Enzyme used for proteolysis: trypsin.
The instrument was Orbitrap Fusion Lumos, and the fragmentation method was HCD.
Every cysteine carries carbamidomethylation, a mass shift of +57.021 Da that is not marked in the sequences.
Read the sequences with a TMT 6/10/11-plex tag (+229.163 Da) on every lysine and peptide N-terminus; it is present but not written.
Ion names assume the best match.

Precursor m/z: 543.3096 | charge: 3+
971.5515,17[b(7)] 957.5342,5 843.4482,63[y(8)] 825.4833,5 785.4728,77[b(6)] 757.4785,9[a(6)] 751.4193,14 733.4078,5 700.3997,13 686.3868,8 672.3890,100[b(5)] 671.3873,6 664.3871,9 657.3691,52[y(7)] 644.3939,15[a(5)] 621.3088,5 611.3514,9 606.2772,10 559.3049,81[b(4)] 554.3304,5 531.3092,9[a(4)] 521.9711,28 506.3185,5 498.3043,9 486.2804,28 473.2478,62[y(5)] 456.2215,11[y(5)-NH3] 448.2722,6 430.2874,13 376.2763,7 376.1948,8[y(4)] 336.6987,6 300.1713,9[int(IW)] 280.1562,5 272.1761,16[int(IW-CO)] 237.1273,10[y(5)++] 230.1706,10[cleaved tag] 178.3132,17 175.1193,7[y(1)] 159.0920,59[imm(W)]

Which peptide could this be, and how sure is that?
- SGGQLIWIAPSGGR (0.99)